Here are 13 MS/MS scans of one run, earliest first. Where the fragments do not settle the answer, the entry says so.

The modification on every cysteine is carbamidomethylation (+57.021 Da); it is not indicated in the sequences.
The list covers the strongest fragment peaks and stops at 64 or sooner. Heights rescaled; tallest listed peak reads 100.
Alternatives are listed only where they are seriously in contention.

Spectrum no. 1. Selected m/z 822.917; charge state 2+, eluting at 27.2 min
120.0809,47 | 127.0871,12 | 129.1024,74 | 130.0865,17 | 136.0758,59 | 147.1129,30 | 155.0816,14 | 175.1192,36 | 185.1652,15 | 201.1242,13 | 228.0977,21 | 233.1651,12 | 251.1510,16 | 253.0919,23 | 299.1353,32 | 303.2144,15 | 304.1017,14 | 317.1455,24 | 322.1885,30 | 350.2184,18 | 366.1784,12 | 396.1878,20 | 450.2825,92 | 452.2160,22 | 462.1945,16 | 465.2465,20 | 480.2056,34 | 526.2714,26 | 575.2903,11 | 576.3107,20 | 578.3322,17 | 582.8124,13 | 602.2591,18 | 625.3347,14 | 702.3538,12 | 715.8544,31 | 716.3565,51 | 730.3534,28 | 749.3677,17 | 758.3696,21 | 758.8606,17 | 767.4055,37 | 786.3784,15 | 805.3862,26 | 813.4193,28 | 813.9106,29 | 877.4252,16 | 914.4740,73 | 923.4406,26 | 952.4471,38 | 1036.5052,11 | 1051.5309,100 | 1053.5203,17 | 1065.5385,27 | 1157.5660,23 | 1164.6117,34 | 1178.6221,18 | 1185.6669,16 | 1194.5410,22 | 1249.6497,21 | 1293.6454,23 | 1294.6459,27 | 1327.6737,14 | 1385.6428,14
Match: ASSAYIHFTTDFRK at M+1 (confidence 99%)
Calculated monoisotopic mass: 1642.8104 Da
Bonds covered: 8 of 13
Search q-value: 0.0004
Interpreted peaks:
  147.1129 y1
  303.2144 y2
  450.2825 y3
  767.4055 y6
  914.4740 y7
  1051.5309 y8
  526.2714 y8^2+
  1164.6117 y9
  582.8124 y9^2+
  1327.6737 y10
  317.1455 b4
  480.2056 b5
  730.3534 b7
  877.4252 b8
  1194.5410 b11
  749.3677 b13^2+
  129.1024 y1-18
  130.0865 y1-17
  228.0977 b3-18
  299.1353 b4-18
  462.1945 b5-18
  452.2160 a5
  702.3538 a7
  251.1510 int IH
  120.0809 imm F
  136.0758 imm Y

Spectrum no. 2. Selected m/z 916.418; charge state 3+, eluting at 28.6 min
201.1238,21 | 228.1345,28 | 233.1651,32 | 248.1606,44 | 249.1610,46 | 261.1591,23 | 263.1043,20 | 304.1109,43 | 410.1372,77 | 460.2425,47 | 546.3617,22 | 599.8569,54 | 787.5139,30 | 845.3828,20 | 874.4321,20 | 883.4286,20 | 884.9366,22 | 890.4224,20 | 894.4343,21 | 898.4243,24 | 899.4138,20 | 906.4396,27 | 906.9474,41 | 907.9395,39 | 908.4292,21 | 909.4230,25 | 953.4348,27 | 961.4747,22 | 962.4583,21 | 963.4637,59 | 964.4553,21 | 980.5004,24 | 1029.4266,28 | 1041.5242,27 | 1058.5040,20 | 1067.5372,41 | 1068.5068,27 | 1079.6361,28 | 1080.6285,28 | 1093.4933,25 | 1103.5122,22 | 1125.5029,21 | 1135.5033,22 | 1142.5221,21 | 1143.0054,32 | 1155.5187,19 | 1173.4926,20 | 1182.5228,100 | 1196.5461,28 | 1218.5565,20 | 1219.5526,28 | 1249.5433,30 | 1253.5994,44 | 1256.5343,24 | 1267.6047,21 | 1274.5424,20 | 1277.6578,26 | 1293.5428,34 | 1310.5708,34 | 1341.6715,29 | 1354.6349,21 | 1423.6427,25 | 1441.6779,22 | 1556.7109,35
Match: IFSEHDADNSGTMDM[Oxidation]YELQSALKK at M+1 (confidence 85%)
Calculated monoisotopic mass: 2745.2262 Da
Bonds covered: 8 of 23
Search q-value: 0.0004
Interpreted peaks:
  546.3617 y5
  787.5139 y7
  1341.6715 y11
  1135.5033 y20^2+
  261.1591 b2
  1029.4266 b9
  1173.4926 b11
  1274.5424 b12
  1556.7109 y13-17
  1103.5122 y20-64^2+
  1256.5343 b12-18
  233.1651 a2

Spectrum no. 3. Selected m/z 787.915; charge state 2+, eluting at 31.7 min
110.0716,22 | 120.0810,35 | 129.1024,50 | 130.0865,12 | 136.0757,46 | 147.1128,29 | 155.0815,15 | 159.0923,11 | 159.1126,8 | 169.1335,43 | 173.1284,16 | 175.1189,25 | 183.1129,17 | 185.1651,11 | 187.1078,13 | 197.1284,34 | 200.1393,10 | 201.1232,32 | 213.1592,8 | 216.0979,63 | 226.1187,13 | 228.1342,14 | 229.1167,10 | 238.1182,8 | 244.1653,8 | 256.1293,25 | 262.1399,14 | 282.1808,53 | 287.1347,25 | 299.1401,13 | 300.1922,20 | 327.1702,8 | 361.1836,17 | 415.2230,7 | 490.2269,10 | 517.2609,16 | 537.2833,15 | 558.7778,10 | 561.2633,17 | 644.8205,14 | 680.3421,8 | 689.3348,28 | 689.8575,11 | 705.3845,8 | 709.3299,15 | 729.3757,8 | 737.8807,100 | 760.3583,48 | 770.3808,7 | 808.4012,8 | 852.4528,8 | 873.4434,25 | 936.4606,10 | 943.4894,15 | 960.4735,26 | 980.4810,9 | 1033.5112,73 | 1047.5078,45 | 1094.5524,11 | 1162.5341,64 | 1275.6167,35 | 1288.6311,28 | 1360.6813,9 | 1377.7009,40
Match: VPPSVNQFTQTLDK at M+1 (confidence 99%)
Calculated monoisotopic mass: 1572.8148 Da
Bonds covered: 7 of 13
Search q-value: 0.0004
Interpreted peaks:
  147.1128 y1
  262.1399 y2
  705.3845 y6
  852.4528 y7
  1094.5524 y9
  1377.7009 y12
  737.8807 y13^2+
  197.1284 b2
  129.1024 y1-18
  130.0865 y1-17
  1360.6813 y12-17
  169.1335 a2
  120.0810 imm F

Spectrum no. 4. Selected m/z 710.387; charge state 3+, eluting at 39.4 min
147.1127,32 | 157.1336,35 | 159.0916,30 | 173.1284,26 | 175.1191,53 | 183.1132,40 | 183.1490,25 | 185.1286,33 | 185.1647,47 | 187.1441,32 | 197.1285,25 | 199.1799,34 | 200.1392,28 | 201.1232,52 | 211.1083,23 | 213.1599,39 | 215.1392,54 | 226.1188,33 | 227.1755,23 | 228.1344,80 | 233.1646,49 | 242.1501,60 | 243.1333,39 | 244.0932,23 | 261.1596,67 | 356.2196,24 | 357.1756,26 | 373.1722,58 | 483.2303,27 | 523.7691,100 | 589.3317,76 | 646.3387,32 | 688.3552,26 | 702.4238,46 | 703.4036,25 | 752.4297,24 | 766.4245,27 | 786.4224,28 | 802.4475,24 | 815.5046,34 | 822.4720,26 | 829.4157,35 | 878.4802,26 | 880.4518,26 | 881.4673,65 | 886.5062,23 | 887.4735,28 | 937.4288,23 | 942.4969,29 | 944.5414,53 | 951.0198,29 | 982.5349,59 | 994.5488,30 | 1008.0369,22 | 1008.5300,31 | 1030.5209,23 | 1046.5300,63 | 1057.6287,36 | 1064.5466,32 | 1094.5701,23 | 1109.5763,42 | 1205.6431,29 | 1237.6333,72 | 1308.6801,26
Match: LNEQLESEKLELLSVVER at M+1 (confidence 99%)
Calculated monoisotopic mass: 2127.1423 Da
Bonds covered: 10 of 17
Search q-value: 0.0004
Interpreted peaks:
  175.1191 y1
  589.3317 y5
  702.4238 y6
  815.5046 y7
  944.5414 y8
  1057.6287 y9
  822.4720 y14^2+
  886.5062 y15^2+
  951.0198 y16^2+
  1008.0369 y17^2+
  228.1344 b2
  357.1756 b3
  942.4969 y16-17^2+
  211.1083 b2-17
  200.1392 a2
  356.2196 int LEL
  1008.5300 y17^2+ 13C

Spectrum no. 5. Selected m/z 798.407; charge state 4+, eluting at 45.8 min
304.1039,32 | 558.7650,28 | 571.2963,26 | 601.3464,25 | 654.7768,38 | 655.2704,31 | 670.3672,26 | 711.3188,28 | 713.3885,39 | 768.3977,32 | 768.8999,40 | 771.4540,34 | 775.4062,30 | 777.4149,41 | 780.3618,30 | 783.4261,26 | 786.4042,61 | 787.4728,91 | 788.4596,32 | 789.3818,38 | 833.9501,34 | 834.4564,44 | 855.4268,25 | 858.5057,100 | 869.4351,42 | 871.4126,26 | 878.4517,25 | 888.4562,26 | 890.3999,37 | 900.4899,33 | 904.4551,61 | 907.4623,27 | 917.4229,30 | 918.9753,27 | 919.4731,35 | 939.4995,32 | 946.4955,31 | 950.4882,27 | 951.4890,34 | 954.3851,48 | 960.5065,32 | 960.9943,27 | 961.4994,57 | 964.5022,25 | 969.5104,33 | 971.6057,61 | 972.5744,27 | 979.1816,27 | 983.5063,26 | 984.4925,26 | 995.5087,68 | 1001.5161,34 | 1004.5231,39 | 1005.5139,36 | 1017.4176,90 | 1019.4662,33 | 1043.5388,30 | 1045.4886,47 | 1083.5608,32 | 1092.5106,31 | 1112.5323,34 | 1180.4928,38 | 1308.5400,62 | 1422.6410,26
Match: VPDEISFEQAATSM[Oxidation]IQGLTAHYLVHTTGR at M+2 (confidence 90%)
Calculated monoisotopic mass: 3187.5608 Da
Bonds covered: 11 of 28
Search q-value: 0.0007
Interpreted peaks:
  571.2963 y5
  670.3672 y6
  946.4955 y8
  1083.5608 y9
  713.3885 y13^2+
  777.4149 y14^2+
  833.9501 y15^2+
  907.4623 y16^2+
  1001.5161 y18^2+
  917.4229 b8
  1045.4886 b9
  768.3977 y14-18^2+
  768.8999 y14-17^2+
  969.5104 y18-64^2+
  834.4564 y15^2+ 13C

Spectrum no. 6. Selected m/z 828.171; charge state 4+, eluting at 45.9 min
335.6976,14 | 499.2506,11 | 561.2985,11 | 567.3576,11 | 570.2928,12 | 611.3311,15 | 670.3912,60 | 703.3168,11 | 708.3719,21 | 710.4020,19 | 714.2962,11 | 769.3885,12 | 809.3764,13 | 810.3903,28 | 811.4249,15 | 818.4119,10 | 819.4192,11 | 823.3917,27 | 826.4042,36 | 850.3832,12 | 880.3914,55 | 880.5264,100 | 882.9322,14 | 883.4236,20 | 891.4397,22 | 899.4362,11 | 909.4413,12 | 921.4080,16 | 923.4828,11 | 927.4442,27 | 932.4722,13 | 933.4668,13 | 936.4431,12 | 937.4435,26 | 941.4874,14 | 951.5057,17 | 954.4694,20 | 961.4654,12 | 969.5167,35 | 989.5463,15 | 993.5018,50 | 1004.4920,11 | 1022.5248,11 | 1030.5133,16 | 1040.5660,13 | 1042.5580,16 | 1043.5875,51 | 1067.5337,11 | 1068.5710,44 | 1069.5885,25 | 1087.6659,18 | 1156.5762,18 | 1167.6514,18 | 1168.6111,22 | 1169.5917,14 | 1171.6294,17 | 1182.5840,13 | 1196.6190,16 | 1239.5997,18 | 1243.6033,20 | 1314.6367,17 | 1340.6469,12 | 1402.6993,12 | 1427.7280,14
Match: VLHNFVTTGVVNQENEVIASYIGDFNNVSK at M+2 (confidence 80%); alternatively VLHNFVTTGVVNQEN[Deamidated]EVIASYIGDFNNVSK at M+1 (confidence 5%)
The 1 Da shift has two readings: isotope or deamidation.
Interpreted peaks (top candidate):
  561.2985 y5
  708.3719 y6
  823.3917 y7
  993.5018 y9
  1156.5762 y10
  1243.6033 y11
  1314.6367 y12
  1427.7280 y13
  611.3311 b5
  710.4020 b6
  969.5167 b9
  1068.5710 b10
  1167.6514 b11
  891.4397 b16^2+
  819.4192 y15-18^2+
  1340.6469 y25-17^2+
  951.5057 b9-18
  818.4119 b15-17^2+
  882.9322 b16-17^2+
  932.4722 b17-17^2+
  1067.5337 b20-18^2+

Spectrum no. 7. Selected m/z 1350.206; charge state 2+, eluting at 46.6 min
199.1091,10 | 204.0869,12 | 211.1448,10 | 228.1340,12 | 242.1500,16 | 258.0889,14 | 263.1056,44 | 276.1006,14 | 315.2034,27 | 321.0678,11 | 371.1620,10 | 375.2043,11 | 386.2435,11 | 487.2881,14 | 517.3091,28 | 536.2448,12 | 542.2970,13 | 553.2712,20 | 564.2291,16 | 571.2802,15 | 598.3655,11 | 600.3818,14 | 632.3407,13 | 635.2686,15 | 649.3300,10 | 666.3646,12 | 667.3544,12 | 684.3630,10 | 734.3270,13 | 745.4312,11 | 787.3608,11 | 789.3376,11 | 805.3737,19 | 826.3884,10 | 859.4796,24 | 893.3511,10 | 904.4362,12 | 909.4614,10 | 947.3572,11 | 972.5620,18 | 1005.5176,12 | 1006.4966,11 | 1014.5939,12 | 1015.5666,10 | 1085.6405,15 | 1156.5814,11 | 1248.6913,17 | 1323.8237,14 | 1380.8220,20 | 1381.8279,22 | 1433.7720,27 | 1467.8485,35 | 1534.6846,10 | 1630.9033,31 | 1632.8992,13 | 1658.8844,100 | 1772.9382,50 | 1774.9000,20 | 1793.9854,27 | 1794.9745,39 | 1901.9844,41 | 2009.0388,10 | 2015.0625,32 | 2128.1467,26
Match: GNQATVLLENPQGQYLLNLDQLTR at M+1 (confidence 99%)
Calculated monoisotopic mass: 2697.4086 Da
Bonds covered: 14 of 23
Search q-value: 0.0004
Interpreted peaks:
  517.3091 y4
  632.3407 y5
  745.4312 y6
  859.4796 y7
  972.5620 y8
  1085.6405 y9
  1248.6913 y10
  1433.7720 y12
  1658.8844 y14
  1772.9382 y15
  1901.9844 y16
  2015.0625 y17
  2128.1467 y18
  371.1620 b4
  571.2802 b6
  684.3630 b7
  553.2712 b6-18
  666.3646 b7-18
  909.4614 b9-17
  228.1340 int LN
  242.1500 int QL

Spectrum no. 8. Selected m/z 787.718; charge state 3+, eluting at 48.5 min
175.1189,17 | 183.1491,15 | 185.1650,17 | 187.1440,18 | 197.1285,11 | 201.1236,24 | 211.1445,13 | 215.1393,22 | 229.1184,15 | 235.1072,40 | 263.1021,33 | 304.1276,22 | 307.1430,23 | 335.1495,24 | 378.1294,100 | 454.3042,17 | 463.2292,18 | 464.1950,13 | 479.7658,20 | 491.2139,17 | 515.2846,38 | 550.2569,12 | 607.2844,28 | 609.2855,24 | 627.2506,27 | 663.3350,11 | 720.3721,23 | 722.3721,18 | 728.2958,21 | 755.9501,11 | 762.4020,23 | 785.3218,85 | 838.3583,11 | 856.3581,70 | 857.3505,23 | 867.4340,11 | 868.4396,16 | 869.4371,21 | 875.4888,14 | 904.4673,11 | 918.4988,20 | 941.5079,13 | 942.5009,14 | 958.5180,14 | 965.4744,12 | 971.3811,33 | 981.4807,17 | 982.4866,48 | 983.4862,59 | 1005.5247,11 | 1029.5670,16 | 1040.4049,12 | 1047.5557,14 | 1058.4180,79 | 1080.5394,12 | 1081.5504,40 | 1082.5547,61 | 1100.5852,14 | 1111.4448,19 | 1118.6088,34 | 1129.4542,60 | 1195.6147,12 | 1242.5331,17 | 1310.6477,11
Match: LTGVEYVITAAIASDAGTYECR at M+1 (confidence 99%)
Calculated monoisotopic mass: 2359.1366 Da
Bonds covered: 16 of 21
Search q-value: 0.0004
Interpreted peaks:
  175.1189 y1
  335.1495 y2
  464.1950 y3
  627.2506 y4
  728.2958 y5
  785.3218 y6
  856.3581 y7
  971.3811 y8
  1058.4180 y9
  1129.4542 y10
  1242.5331 y11
  215.1393 b2
  663.3350 b6
  762.4020 b7
  875.4888 b8
  1047.5557 b10
  1118.6088 b11
  838.3583 y7-18
  1040.4049 y9-18
  1111.4448 y10-18
  197.1285 b2-18
  958.5180 b9-18
  1029.5670 b10-18
  1100.5852 b11-18
  187.1440 a2
  201.1236 int VE-28
  229.1184 int VE

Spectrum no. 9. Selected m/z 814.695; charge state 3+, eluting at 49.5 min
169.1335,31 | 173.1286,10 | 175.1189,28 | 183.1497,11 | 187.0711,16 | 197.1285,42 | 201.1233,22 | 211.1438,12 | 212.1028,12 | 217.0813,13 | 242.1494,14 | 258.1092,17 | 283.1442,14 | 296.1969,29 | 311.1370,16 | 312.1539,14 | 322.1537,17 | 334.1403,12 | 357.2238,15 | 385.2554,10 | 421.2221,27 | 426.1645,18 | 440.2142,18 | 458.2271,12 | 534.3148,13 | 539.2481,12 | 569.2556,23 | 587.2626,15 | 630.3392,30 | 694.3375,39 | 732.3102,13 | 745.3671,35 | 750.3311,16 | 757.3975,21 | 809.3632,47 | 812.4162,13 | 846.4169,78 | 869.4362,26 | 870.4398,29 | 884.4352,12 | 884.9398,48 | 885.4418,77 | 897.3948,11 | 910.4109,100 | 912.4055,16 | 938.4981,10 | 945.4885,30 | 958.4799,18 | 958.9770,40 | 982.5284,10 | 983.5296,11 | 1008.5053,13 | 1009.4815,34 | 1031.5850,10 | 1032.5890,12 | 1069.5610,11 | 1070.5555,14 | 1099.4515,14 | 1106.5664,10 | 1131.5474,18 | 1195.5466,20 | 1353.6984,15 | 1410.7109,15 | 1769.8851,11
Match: ESLQEYFSDFGEVTDCIVM[Oxidation]R at M+1 (confidence 99%)
Calculated monoisotopic mass: 2440.0563 Da
Bonds covered: 14 of 19
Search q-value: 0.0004
Interpreted peaks:
  175.1189 y1
  322.1537 y2
  421.2221 y3
  694.3375 y5
  809.3632 y6
  910.4109 y7
  1009.4815 y8
  1195.5466 y10
  217.0813 b2
  458.2271 b4
  587.2626 b5
  750.3311 b6
  897.3948 b7
  1099.4515 b9
  357.2238 y3-64
  630.3392 y5-64
  745.3671 y6-64
  846.4169 y7-64
  1131.5474 y10-64
  312.1539 b3-18
  440.2142 b4-18
  569.2556 b5-18
  732.3102 b6-18
  334.1403 int FGE

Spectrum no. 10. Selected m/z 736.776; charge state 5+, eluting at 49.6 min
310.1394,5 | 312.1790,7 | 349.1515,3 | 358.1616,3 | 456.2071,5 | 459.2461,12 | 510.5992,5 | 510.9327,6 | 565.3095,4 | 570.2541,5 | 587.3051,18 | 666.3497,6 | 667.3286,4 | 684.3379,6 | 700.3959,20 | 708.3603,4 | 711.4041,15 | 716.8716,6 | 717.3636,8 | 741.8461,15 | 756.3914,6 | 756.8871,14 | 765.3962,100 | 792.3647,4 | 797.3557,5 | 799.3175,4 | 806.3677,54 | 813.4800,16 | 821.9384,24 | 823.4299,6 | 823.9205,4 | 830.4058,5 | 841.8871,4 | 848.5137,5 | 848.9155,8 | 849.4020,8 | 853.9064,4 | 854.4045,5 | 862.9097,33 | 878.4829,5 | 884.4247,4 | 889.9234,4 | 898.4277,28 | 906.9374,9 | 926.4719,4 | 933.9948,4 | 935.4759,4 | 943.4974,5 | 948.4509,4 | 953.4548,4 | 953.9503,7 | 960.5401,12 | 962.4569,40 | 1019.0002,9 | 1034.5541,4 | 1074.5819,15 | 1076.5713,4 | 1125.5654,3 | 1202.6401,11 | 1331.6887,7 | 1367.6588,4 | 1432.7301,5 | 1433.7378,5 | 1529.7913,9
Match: YDKNYDGRLEIDELAQILPTEQNFLLQFHR at M+1 (confidence 99%)
Calculated monoisotopic mass: 3677.8478 Da
Bonds covered: 19 of 29
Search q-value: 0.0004
Interpreted peaks:
  312.1790 y2
  459.2461 y3
  587.3051 y4
  700.3959 y5
  813.4800 y6
  960.5401 y7
  1074.5819 y8
  1202.6401 y9
  1331.6887 y10
  666.3497 y10^2+
  1432.7301 y11
  716.8716 y11^2+
  1529.7913 y12
  765.3962 y12^2+
  510.5992 y12^3+
  821.9384 y13^2+
  878.4829 y14^2+
  799.3175 b6
  1367.6588 b11
  684.3379 b11^2+
  741.8461 b12^2+
  806.3677 b13^2+
  862.9097 b14^2+
  898.4277 b15^2+
  962.4569 b16^2+
  1019.0002 b17^2+
  717.3636 b18^3+
  708.3603 y11-17^2+
  756.3914 y12-18^2+
  756.8871 y12-17^2+
  933.9948 y15-17^2+
  797.3557 b13-18^2+
  853.9064 b14-18^2+
  854.4045 b14-17^2+
  889.9234 b15-17^2+
  953.4548 b16-18^2+
  953.9503 b16-17^2+
  358.1616 int EID
  456.2071 int PTEQ
  570.2541 int PTEQN
  510.9327 y12^3+ 13C
  1433.7378 y11 13C

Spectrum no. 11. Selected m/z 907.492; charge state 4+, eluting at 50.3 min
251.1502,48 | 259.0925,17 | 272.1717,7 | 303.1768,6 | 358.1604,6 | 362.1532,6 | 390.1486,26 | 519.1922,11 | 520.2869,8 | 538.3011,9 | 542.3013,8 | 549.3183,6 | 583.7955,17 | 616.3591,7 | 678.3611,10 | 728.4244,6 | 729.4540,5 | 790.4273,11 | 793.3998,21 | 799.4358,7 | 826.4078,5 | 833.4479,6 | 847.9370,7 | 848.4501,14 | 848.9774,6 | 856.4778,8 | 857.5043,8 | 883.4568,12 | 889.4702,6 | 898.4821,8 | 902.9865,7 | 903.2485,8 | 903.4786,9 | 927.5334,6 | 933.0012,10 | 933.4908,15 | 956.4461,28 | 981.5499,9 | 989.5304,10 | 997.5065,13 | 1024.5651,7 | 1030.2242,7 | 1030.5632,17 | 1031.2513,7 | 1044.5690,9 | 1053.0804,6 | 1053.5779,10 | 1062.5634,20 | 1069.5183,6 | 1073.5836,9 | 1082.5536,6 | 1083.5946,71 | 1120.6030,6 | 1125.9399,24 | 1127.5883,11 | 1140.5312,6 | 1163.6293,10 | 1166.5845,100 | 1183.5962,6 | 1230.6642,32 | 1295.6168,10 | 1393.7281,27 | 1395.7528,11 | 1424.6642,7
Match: HLSSLPLAIRPFGIVTEESGKYFPEQLAAWIR at M+1 (confidence 90%)
Calculated monoisotopic mass: 3624.9457 Da
Bonds covered: 12 of 31
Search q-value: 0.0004
Interpreted peaks:
  616.3591 y5
  729.4540 y6
  857.5043 y7
  1083.5946 y9
  542.3013 y9^2+
  1230.6642 y10
  1393.7281 y11
  833.4479 y14^2+
  1030.2242 y27^3+
  1125.9399 y30^3+
  1163.6293 y31^3+
  251.1502 b2
  538.3011 b5
  1024.5651 b19^2+
  1053.0804 b20^2+
  799.4358 b22^3+
  848.4501 b23^3+
  1395.7528 y24-17^2+
  520.2869 b5-18
  1044.5690 b20-17^2+
  902.9865 p-17^4+
  1030.5632 y27^3+ 13C
  1053.5779 b20^2+ 13C

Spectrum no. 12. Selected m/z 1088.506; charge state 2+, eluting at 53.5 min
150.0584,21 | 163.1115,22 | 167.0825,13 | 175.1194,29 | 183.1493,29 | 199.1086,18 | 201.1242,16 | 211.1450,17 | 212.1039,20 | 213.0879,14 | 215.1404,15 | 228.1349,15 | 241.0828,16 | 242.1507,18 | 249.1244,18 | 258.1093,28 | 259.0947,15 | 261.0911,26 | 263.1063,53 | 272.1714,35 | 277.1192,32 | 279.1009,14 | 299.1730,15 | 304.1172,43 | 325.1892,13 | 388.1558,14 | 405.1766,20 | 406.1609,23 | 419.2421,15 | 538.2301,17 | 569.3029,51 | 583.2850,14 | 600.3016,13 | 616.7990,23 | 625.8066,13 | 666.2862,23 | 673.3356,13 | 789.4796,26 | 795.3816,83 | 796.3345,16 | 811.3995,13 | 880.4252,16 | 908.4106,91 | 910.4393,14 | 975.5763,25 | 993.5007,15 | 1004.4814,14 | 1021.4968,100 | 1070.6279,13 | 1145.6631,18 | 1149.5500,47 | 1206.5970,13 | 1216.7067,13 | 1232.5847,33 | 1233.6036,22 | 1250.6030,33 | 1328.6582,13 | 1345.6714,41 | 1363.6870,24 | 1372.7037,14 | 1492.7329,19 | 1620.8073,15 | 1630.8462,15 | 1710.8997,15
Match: HAEAEQELIQTIQEFEEM at M+1 (confidence 95%)
Calculated monoisotopic mass: 2173.9838 Da
Bonds covered: 9 of 17
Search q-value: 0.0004
Interpreted peaks:
  150.0584 y1
  279.1009 y2
  538.2301 b5
  666.2862 b6
  908.4106 b8
  1021.4968 b9
  1149.5500 b10
  1250.6030 b11
  625.8066 b11^2+
  1363.6870 b12
  261.0911 y2-18
  1232.5847 b11-18
  616.7990 b11-18^2+
  1345.6714 b12-18
  673.3356 b12-18^2+
  993.5007 a9
  405.1766 int QEF
  406.1609 int EFE

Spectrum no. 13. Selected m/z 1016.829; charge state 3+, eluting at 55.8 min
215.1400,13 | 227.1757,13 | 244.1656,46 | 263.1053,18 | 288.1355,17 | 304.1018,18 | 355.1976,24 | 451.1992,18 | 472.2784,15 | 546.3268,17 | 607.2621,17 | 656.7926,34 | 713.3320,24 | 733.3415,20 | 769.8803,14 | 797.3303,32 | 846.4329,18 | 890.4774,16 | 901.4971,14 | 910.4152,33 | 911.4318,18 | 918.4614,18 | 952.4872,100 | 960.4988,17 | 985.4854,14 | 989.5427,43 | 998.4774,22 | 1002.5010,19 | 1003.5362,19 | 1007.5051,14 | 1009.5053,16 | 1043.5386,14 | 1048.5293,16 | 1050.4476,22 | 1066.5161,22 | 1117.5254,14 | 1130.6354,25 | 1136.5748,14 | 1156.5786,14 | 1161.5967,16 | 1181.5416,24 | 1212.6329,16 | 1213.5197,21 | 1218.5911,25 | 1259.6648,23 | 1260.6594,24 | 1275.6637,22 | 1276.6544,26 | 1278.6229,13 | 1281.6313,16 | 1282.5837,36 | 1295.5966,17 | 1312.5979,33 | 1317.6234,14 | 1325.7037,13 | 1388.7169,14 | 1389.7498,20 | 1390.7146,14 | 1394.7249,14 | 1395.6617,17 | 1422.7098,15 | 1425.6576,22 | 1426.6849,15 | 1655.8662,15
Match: AGQENTASQYYVLLLLTDGVLSDM[Oxidation]AETK at M+2 (confidence 90%)
Calculated monoisotopic mass: 3045.4852 Da
Bonds covered: 11 of 27
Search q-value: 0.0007
Interpreted peaks:
  797.3303 y7
  910.4152 y8
  1009.5053 y9
  1066.5161 y10
  1181.5416 y11
  1282.5837 y12
  1395.6617 y13
  1050.4476 b10
  1213.5197 b11
  1312.5979 b12
  1425.6576 b13
  733.3415 y7-64
  1218.5911 y12-64

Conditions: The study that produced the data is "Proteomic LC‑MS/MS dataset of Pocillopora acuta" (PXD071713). Derived from Pocillopora acuta. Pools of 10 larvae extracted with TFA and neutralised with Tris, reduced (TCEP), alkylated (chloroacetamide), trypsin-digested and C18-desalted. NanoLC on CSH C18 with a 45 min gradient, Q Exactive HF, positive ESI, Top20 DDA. Sample conditions: material: whole larvae (pool of 10); time: stage 4 settler. Proteins were digested with trypsin. The fragmentation method was HCD, and the measurements were made on Q Exactive HF.